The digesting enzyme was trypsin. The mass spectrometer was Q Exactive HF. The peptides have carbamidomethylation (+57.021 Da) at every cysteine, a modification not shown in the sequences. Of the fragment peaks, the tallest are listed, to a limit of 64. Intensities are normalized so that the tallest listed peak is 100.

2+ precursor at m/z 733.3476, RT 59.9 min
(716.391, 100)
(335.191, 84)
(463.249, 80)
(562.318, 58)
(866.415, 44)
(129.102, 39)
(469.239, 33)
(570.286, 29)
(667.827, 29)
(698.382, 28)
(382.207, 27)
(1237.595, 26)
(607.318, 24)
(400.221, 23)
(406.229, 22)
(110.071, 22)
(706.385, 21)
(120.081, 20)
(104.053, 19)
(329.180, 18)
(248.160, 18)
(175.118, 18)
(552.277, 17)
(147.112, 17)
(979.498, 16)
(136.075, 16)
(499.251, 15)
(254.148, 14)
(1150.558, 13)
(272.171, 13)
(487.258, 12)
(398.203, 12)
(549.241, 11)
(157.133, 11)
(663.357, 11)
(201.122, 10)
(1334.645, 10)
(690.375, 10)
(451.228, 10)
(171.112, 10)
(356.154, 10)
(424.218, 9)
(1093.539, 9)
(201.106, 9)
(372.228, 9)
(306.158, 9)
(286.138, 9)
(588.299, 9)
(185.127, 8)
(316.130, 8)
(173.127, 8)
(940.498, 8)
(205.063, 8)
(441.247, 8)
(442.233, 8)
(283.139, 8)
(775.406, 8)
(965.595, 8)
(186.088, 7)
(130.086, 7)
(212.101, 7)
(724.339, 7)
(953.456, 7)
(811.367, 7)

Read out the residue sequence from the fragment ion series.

Since the precursor at m/z 733.3476 has charge 2+, its neutral mass is 1464.681 Da.

y ions: C-terminus first, starting mass water plus a proton (19.018):
y1 175.118: +156.100 = R
y2 272.171: +97.053 = P
y(n) 607.318: +335.147 = a stretch of undetermined residues
y(n) 706.385: +99.067 = V
y(n) 866.415: +160.030 = C(+57.02)
y(n) 979.498: +113.083 = L/I
y(n) 1093.539: +114.041 = N
y(n) 1150.558: +57.019 = G
y(n) 1237.595: +87.037 = S
y(n) 1334.645: +97.050 = P
Intact peptide (MH+) less the final y ion: 131.04 = M

Sequence with mass gaps: MPSGNLCV<gap 335.147>PR. Leu and Ile weigh the same, so both are written L.

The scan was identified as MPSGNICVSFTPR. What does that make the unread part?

335.147 = SFT (calculated 335.148)
Whole peptide: calculated 1464.685 Da, measured 1464.681.

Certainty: 99%
Identified fragments:
104.053	immonium M
120.081	immonium F
175.118	y1
201.106	a2
272.171	y2
316.130	b3
356.154	internal PSGN
469.239	internal PSGNI
607.318	y5
667.827	y12^2
706.385	y6
724.339	precursor-H2O^2
866.415	y7
979.498	y8
1093.539	y9
1150.558	y10
1237.595	y11
1334.645	y12